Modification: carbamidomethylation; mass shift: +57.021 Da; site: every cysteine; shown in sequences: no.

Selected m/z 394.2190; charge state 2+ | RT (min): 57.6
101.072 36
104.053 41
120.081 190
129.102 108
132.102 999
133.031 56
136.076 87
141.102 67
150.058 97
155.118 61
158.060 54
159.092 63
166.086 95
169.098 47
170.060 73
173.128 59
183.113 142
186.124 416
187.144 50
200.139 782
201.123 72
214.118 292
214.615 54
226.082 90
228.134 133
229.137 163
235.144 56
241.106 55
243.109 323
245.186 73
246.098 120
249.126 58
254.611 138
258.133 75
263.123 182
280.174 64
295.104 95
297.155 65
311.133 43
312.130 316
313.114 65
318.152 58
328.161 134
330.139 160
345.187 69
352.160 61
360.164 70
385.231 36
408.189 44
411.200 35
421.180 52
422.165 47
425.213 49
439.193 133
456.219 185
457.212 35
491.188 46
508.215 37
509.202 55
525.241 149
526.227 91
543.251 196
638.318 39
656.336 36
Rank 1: NVNQSLL
Assignment confidence: probable
Modified residues: none; Precursor error: -0.2 ppm; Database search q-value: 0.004; Order not shown by the fragments: N1-V2
Peak labels:
Q immonium: 101.072
y1: 132.102
a2: 186.124
b2: 214.118
y2: 245.186
b3-NH3: 311.133
internal NQS-H2O: 312.130
b3: 328.161
internal NQS: 330.139
b4-NH3: 439.193
b4: 456.219
b5-H2O: 525.241
b5-NH3: 526.227
b5: 543.251
b6: 656.336

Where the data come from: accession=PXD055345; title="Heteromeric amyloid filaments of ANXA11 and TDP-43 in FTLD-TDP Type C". Source organism: Homo sapiens. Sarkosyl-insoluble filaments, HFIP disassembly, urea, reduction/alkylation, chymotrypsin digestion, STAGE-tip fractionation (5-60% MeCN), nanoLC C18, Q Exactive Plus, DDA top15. Experimental condition: material: prefrontal cortex, sarkosyl-insoluble filament extract; clinical group: FTLD-TDP type C; extract: sarkosyl-insoluble, chymotrypsin digest; fraction: 1. The digestion used chymotrypsin. Instrument used: Q Exactive Plus. Fragmentation used: HCD.